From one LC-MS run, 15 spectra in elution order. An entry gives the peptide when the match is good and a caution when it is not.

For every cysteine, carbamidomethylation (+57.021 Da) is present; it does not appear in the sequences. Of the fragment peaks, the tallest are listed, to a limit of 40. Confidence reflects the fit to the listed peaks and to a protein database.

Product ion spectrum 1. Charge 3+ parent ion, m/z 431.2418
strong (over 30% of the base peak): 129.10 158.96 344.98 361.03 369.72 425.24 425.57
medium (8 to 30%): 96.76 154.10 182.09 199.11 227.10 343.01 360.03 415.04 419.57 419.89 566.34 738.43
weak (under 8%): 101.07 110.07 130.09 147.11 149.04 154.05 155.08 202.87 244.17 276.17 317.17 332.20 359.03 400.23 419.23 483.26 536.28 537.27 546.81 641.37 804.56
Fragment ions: none made
Leading candidate: unassigned

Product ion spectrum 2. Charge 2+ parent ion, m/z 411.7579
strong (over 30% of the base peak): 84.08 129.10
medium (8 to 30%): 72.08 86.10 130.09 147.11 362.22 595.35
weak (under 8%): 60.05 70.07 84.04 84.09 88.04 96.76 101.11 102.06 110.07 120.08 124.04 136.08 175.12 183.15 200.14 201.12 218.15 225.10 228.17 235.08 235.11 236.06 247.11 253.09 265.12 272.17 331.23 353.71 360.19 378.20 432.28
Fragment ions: none made
Leading candidate: none found

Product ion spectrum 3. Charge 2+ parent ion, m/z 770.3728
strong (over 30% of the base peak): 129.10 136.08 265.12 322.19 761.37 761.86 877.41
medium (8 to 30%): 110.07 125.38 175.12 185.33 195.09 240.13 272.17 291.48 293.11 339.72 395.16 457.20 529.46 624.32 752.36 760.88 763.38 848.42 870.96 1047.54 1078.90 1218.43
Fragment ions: precursor-H2O++ (761.37), y7 (877.41), a2 (265.12), imm. Y (136.08), precursor-NH3++ (761.86), b2 (293.11), y6 (763.38), y10++ (624.32), y2 (272.17), y1 (175.12)
Leading candidate: EYLEKNDVYNPR
Estimated probability: 0.65
Runners-up: other, probability 0.35

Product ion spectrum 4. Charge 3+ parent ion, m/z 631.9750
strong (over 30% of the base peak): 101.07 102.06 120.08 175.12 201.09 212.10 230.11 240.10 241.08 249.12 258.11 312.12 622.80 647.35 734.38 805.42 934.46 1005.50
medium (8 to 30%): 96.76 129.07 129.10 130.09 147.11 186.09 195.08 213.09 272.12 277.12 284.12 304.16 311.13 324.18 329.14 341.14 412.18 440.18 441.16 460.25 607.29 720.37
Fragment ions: imm. F (120.08), imm. E (102.06), a2 (249.12), imm. Q (101.07), y1-H2O (129.10), y1 (147.11), b2 (277.12), y1-NH3 (130.09)
Leading candidate: FENQAANFQDRPTVEK
Estimated probability: 0.55
Runners-up: other, probability 0.45
Likely co-fragmented peptide: QEAEASPFVER, charge 2, m/z 631.80; its peaks: y1 (175.12), b2 (258.11), y2 (304.16), b3 (329.14), y5 (647.35), y6 (734.38), y7 (805.42), y8 (934.46), y9 (1005.50)

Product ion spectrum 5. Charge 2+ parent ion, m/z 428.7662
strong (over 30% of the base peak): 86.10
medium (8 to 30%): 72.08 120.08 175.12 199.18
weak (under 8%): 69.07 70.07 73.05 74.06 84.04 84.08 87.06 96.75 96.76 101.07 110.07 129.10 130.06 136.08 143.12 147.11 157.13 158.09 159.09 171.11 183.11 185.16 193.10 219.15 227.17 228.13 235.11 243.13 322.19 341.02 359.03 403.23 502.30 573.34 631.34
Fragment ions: imm. L/I (86.10), imm. V (72.08), y1 (175.12), y4 (502.30), a2 (143.12), b2 (171.11), imm. E-H2O (84.04), y5 (573.34), y3 (403.23), y1-NH3 (158.09)
Leading candidate: IGLAVVER
Estimated probability: 0.75
Runners-up: other, probability 0.25

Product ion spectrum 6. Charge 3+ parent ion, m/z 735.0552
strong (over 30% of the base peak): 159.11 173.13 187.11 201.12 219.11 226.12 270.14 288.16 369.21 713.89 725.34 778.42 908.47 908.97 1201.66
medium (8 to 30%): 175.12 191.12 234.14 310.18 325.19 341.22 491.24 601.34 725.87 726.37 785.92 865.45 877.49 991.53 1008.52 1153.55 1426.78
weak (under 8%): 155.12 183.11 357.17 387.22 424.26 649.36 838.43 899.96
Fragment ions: none made
Leading candidate: unassigned

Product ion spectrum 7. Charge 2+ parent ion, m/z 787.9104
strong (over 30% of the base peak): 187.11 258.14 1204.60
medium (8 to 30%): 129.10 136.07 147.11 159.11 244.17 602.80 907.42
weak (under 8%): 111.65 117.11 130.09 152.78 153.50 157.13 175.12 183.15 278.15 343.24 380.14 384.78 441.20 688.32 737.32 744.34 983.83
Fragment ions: none made
Leading candidate: unassigned

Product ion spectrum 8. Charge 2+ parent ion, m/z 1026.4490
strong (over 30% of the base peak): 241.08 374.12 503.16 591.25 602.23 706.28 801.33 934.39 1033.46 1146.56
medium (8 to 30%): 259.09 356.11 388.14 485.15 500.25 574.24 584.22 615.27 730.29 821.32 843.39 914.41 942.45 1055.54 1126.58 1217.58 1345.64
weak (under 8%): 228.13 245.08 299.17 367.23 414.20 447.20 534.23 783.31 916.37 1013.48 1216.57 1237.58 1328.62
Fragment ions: none made
Leading candidate: unidentified

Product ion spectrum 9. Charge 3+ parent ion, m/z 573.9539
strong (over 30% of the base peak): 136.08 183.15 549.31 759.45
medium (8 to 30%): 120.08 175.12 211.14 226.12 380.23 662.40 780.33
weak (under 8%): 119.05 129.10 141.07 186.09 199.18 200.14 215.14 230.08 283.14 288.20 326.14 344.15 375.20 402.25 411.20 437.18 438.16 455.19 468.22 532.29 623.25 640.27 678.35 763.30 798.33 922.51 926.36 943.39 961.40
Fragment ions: none made
Leading candidate: none found

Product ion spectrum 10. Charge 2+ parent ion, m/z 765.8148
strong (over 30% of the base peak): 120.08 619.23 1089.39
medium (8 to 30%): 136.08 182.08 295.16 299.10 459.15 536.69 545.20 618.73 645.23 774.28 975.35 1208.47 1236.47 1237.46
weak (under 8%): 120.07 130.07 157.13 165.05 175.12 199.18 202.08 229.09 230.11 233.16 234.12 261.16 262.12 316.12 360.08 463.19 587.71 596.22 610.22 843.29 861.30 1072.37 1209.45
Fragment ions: none made
Leading candidate: unidentified

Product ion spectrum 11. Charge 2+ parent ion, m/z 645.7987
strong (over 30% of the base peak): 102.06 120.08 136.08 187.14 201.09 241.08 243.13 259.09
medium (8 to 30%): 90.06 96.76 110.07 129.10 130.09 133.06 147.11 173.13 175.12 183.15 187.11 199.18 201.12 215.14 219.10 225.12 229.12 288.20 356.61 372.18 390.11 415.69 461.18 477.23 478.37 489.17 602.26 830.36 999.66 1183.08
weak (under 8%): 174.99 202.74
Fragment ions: y2-H2O (201.09), imm. E (102.06), y1 (90.06), b5 (489.17), internal ELE (372.18), y2 (219.10), b8 (830.36), b4 (390.11), b6 (602.26)
Leading candidate: DCGGVLVELEEA
Estimated probability: 0.90
Elemental formula: C53H87N13O22S | Error: +1.5 ppm

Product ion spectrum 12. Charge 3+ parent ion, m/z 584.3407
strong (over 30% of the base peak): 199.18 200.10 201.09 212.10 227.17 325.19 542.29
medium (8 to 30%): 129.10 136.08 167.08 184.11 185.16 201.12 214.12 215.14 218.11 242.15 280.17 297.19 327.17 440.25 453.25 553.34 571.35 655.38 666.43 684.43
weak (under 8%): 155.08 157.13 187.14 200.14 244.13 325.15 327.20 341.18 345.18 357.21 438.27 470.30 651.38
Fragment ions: none made
Leading candidate: not identified

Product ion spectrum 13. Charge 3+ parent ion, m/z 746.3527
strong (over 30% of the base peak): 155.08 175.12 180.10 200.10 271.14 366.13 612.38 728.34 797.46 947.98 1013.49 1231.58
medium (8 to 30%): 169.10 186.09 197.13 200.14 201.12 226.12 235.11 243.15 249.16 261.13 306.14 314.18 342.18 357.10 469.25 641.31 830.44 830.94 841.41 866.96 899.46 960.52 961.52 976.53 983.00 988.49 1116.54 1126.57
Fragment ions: none made
Leading candidate: none found

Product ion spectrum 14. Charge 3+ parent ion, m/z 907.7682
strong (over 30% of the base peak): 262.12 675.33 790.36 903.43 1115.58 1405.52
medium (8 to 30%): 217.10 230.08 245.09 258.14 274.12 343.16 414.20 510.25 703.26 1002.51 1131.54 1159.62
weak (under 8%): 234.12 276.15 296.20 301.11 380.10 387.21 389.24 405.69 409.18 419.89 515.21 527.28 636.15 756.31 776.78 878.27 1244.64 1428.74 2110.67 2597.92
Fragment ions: none made
Leading candidate: unassigned

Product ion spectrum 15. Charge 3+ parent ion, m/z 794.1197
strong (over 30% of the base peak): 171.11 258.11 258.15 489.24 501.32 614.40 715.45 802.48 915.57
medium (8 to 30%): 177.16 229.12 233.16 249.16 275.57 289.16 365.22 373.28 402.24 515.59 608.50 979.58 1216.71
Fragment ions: none made
Leading candidate: none found

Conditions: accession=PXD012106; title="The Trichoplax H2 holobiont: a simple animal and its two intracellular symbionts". The sample originates from Trichoplax sp. H2. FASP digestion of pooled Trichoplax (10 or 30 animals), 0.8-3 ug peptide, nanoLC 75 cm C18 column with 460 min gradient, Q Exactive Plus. Experimental condition: material: whole animals. The digest was prepared with trypsin. Note that fragmentation was by HCD.